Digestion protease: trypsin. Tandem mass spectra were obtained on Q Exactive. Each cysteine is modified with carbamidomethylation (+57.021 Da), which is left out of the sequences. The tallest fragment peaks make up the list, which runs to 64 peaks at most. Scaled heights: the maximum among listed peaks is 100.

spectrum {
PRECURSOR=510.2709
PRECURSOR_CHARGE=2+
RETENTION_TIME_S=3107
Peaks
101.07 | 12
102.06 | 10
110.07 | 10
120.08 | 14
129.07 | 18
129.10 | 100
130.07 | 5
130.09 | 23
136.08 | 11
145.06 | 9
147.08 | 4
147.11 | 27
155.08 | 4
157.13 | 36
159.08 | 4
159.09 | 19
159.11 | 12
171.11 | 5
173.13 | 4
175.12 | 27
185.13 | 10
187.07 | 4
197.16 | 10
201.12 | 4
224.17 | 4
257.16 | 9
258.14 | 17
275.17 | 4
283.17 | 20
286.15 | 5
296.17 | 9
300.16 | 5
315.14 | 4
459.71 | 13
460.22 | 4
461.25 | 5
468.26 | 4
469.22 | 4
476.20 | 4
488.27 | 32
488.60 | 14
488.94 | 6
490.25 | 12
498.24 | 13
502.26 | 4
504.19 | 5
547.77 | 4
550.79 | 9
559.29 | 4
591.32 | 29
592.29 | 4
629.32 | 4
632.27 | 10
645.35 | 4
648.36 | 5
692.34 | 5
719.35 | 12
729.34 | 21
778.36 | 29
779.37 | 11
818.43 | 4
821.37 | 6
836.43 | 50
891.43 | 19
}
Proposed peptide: KLGEMWQK (confident)
PTMs: none | Intensity explained: 36% | Bond coverage: 6 of 7 | Precursor neutral mass: 1018.527 Da | Order not fixed by the main ion series: G3-E4
Marked peaks: 129.10 (y1-H2O) | 778.36 (y6) | 147.11 (y1) | 130.09 (y1-NH3) | 159.09 (immonium W) | 891.43 (y7) | 258.14 (y2-NH3) | 101.07 (immonium Q) | 102.06 (immonium E) | 257.16 (y2-H2O) | 461.25 (y3) | 559.29 (b5) | 592.29 (y4) | 275.17 (y2) | 224.17 (b2-H2O)